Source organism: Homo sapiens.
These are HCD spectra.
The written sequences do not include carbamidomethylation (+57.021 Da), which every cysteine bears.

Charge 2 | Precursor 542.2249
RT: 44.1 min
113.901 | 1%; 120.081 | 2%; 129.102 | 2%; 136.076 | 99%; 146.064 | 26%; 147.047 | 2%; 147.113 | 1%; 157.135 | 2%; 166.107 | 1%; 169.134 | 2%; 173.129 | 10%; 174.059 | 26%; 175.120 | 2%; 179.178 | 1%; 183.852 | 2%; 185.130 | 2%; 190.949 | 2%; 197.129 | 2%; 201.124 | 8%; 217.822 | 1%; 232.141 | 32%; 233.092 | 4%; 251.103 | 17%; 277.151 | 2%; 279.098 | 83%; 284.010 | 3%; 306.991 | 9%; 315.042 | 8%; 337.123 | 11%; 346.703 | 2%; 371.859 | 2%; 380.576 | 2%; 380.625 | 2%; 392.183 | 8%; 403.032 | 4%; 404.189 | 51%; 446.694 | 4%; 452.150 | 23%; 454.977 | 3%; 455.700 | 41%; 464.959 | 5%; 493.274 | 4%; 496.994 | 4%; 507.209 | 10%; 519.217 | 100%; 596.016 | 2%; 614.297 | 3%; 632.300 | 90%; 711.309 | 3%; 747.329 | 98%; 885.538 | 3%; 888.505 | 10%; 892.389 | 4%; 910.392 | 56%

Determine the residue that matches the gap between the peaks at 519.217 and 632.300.
For a gap of 113.083, the match is leucine or isoleucine (L/I), with residue mass 113.084.

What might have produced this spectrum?
1. [Acetyl]-MYDLDGDGR (secure, 99%)

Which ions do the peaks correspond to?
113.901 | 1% n/a; 120.081 | 2% n/a; 129.102 | 2% n/a; 136.076 | 99% Imm-Y; 146.064 | 26% a1; 147.047 | 2% n/a; 147.113 | 1% n/a; 157.135 | 2% n/a; 166.107 | 1% n/a; 169.134 | 2% n/a; 173.129 | 10% n/a; 174.059 | 26% b1; 175.120 | 2% y1; 179.178 | 1% n/a; 183.852 | 2% n/a; 185.130 | 2% n/a; 190.949 | 2% n/a; 197.129 | 2% n/a; 201.124 | 8% n/a; 217.822 | 1% n/a; 232.141 | 32% y2; 233.092 | 4% n/a; 251.103 | 17% internal YD-CO; 277.151 | 2% n/a; 279.098 | 83% internal YD; 284.010 | 3% n/a; 306.991 | 9% n/a; 315.042 | 8% n/a; 337.123 | 11% b2; 346.703 | 2% n/a; 371.859 | 2% n/a; 380.576 | 2% n/a; 380.625 | 2% n/a; 392.183 | 8% internal YDL; 403.032 | 4% n/a; 404.189 | 51% y4; 446.694 | 4% y8-H2O++; 452.150 | 23% b3; 454.977 | 3% n/a; 455.700 | 41% y8++; 464.959 | 5% n/a; 493.274 | 4% n/a; 496.994 | 4% n/a; 507.209 | 10% internal YDLD; 519.217 | 100% y5; 596.016 | 2% n/a; 614.297 | 3% y6-H2O; 632.300 | 90% y6; 711.309 | 3% n/a; 747.329 | 98% y7; 885.538 | 3% n/a; 888.505 | 10% n/a; 892.389 | 4% y8-H2O; 910.392 | 56% y8

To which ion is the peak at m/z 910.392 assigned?
The ion y8 accounts for m/z 910.392: the last 8 residues (YDLDGDGR), charge 1+.

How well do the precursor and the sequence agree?
Against the calculated m/z of 542.2242, the error is +1.3 ppm.

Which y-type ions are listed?
y1, y2, y4, y5, y6, y7 and y8.